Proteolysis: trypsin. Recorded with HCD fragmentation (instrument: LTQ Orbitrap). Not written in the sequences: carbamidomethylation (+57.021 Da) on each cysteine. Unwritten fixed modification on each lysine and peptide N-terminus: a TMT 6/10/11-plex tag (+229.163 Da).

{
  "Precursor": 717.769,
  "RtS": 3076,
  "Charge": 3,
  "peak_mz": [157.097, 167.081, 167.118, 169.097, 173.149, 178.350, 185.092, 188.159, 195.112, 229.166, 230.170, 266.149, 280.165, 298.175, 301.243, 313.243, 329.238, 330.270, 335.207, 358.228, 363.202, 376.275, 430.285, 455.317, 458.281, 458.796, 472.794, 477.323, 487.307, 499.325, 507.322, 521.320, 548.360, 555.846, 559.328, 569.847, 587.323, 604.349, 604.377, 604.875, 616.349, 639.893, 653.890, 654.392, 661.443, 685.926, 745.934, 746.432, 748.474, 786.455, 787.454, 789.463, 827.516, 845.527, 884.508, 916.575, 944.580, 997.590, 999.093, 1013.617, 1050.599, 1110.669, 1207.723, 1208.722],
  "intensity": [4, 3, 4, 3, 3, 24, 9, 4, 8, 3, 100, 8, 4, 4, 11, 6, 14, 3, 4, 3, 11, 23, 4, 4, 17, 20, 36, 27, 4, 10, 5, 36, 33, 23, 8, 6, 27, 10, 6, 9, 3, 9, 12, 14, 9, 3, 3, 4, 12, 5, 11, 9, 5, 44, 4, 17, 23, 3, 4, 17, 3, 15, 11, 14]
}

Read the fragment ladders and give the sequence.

From precursor m/z 717.769 and charge 3+, the neutral mass comes to 2150.285 Da.

y ladder, read from the C-terminal end, beginning with water plus a proton (19.018):
y1 376.275: +357.257 = K(+229.16)
y2 477.323: +101.048 = T
y3 548.360: +71.037 = A
y4 661.443: +113.083 = L/I
y5 748.474: +87.031 = S
y6 845.527: +97.053 = P
y8 1013.617: +168.090 = maybe A + P; order not shown
y9 1110.669: +97.052 = P
y10 1207.723: +97.054 = P
Remaining mass between the last y ion and MH+: 943.57 = a gap, left open

b series | from N-terminus | start H+ (1.007):
b1 329.238: +328.231 = V with the terminal +229.16
b2 458.281: +129.043 = E
b3 587.323: +129.042 = E
b4 944.580: +357.257 = K(+229.16)

Combined: VEEKPP(168.090 Da)PSLATK. These steps give only the mass of each gap. Any L could be I.

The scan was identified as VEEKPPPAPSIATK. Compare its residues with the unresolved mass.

168.090: PA, 168.090 by calculation
Calculated mass 2150.292 Da; observed 2150.285 Da.

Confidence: 99%
Peak annotations: PS-CO internal = 157.097 | PS-H2O internal = 167.081 | PP-CO internal = 167.118 | PA internal = 169.097 | PS internal = 185.092 | PP internal = 195.112 | cleaved tag = 230.170 | PPA internal = 266.149 | PSI-H2O internal = 280.165 | PSI internal = 298.175 | a1 = 301.243 | b1 = 329.238 | PPPA internal = 363.202 | y1 = 376.275 | a2 = 430.285 | KP internal = 455.317 | b2 = 458.281 | b4²⁺ = 472.794 | y2 = 477.323 | EK internal = 487.307 | b5²⁺ = 521.320 | y3 = 548.360 | a3 = 559.328 | b6²⁺ = 569.847 | b3 = 587.323 | EEK internal = 616.349 | b8²⁺ = 653.890 | b8²⁺ iso1 = 654.392 | y4 = 661.443 | b10²⁺ = 745.934 | b10²⁺ iso1 = 746.432 | y5 = 748.474 | y6-H2O = 827.516 | y6 = 845.527 | b4 = 944.580 | y8 = 1013.617 | y9 = 1110.669 | y10 = 1207.723 | y10 iso1 = 1208.722